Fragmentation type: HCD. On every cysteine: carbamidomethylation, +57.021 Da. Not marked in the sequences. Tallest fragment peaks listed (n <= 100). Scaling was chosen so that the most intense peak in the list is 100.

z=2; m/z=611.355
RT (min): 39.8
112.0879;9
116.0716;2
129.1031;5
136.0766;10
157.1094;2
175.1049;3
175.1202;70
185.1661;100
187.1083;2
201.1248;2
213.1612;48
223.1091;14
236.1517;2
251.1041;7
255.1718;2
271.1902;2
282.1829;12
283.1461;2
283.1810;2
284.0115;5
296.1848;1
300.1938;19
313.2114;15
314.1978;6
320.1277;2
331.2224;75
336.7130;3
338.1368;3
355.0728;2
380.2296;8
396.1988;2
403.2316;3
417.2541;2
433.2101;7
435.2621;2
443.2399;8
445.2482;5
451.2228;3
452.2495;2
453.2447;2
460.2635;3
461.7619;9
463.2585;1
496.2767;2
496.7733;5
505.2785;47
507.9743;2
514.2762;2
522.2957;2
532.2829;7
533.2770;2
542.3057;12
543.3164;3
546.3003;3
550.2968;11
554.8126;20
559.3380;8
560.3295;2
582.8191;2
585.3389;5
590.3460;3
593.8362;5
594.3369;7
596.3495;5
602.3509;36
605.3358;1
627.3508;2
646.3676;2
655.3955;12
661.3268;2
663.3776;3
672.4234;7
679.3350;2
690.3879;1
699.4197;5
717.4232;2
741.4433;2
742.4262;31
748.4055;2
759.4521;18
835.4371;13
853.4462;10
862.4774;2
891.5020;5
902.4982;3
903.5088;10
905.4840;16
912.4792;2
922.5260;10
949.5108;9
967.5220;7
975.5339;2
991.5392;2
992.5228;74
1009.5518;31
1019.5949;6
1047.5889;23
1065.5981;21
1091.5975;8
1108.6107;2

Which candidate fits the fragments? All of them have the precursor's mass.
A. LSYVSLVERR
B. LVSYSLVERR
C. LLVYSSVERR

LVSYSLVERR, labeled B. b and y ions that find a matching peak: 15 for A, 19 for B and 9 for C.

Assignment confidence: 0.99
Fragment assignments: imm. R-NH3 = 112.09 | imm. Y = 136.08 | y1-H2O = 157.11 | y1 = 175.12 | a2 = 185.17 | internal-VS = 187.11 | internal-SL = 201.12 | b2 = 213.16 | internal-SY-CO = 223.11 | internal-SY = 251.10 | b3-H2O = 282.18 | b3 = 300.19 | y2-H2O = 313.21 | y2-NH3 = 314.20 | internal-SYS-H2O = 320.13 | y2 = 331.22 | y5 2+ = 336.71 | internal-SYS = 338.14 | y6 2+ = 380.23 | a4 = 435.26 | y3-NH3 = 443.24 | b4-H2O = 445.25 | internal-SYSL = 451.22 | y7-NH3 2+ = 453.24 | y3 = 460.26 | y7 2+ = 461.76 | b4 = 463.26 | y8-H2O 2+ = 496.28 | y8 2+ = 505.28 | a5 = 522.30 | b5-H2O = 532.28 | y4-NH3 = 542.31 | y9-NH3 2+ = 546.30 | b5 = 550.30 | y9 2+ = 554.81 | y4 = 559.34 | precursor-H2O 2+ = 602.35 | y5-NH3 = 655.40 | b6 = 663.38 | y5 = 672.42 | y6-H2O = 741.44 | y6-NH3 = 742.43 | y6 = 759.45 | y7-NH3 = 905.48 | y8-H2O = 991.54 | y8-NH3 = 992.52 | y8 = 1009.55 | a9 = 1019.59 | b9 = 1047.59 | y9-NH3 = 1091.60 | y9 = 1108.61